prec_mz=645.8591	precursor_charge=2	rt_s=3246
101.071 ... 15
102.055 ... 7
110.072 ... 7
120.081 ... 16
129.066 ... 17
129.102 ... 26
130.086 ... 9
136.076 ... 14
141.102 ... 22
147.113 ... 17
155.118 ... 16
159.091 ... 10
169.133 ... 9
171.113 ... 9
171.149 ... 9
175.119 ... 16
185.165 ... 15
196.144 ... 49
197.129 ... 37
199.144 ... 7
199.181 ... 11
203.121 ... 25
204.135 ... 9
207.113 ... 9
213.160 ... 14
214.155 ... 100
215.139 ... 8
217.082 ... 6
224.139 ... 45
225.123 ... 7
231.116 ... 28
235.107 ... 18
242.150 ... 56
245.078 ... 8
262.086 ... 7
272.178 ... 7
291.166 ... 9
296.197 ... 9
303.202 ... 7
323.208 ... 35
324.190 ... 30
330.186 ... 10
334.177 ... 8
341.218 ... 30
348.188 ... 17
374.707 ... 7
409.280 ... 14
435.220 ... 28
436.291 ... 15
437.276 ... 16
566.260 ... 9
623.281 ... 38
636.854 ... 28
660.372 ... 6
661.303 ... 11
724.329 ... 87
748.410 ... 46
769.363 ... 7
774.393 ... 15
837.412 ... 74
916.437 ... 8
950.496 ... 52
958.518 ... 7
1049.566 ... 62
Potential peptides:
#1 QIVIITGMSGSGK: almost certain, 99%
Modified residues: none; Formula: C55H99N15O18S; Monoisotopic mass: 1289.7013 Da; Explained intensity: 65%; Protein match: Nucleotide-binding protein MXAN_6564 (MXAN_6564, Q1CY37); Position in protein: 7-19; Organism: Myxococcus xanthus; Measured neutral mass: 1289.704 Da
Fragment matches:
y1: 147.113
y2: 204.135
y3: 291.166
y4: 348.188
y5: 435.220
y6: 566.260
y7: 623.281
y8: 724.329
y9: 837.412
y10: 950.496
y11: 1049.566
b2: 242.150
b3: 341.218
y1-H2O: 129.102
y1-NH3: 130.086
b2-H2O: 224.139
b2-NH3: 225.123
b3-H2O: 323.208
b3-NH3: 324.190
b4-H2O: 436.291
b4-NH3: 437.276
a1: 101.071
a2: 214.155
parent-H2O^2: 636.854
internal-IV-CO: 185.165
internal-IT-H2O: 197.129
internal-IV: 213.160
internal-IT: 215.139

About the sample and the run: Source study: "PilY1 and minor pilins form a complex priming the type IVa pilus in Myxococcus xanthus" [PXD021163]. Sampled organism(s): Myxococcus xanthus DK 1622. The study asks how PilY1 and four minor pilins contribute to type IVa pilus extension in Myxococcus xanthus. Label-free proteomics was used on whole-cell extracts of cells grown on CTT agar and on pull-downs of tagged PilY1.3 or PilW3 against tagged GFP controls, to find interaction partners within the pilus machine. Recorded for this sample: strain: DK1622 derivative. Protease used: trypsin. For these measurements the instrument was Q Exactive.